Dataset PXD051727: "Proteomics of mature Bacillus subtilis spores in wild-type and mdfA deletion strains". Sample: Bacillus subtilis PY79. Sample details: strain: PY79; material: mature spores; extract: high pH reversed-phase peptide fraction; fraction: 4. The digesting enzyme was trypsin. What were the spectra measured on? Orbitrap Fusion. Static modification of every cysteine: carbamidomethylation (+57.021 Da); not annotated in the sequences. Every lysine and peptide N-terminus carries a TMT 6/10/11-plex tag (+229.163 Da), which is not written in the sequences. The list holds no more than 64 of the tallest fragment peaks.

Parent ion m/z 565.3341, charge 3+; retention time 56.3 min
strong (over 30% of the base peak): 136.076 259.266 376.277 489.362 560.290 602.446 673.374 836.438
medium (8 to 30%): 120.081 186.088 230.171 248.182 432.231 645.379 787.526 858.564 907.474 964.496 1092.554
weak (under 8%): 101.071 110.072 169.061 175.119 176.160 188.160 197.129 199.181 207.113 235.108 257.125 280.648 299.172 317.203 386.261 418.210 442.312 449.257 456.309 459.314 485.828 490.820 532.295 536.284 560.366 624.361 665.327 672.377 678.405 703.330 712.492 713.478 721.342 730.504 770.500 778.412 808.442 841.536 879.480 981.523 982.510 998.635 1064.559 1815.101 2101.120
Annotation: 101.071 [Imm-Q], 136.076 [Imm-Y], 186.088 [internal GQ], 207.113 [internal YA-CO], 230.171 [cleaved tag], 235.108 [internal YA], 257.125 [internal AGQ], 299.172 [internal GQI], 317.203 [b1], 376.277 [y1], 432.231 [b2], 489.362 [y2], 532.295 [a3], 560.290 [b3], 602.446 [y3], 645.379 [a4], 673.374 [b4], 712.492 [y4-H2O], 713.478 [y4-NH3], 730.504 [y4], 770.500 [y5-NH3], 787.526 [y5], 808.442 [a5], 836.438 [b5], 841.536 [y6-NH3], 858.564 [y6], 879.480 [a6], 907.474 [b6], 964.496 [b7], 1064.559 [a8], 1092.554 [b8]
Match: SDQIYAGQIIK
Probability: 99%
Formula: C71[13C]8H130N16[15N]2O22
Theoretical neutral mass: 1692.9816 Da
Mass error: -0.7 ppm
Matched intensity: 77%
Bonds covered: 10 of 10
Species: Bacillus subtilis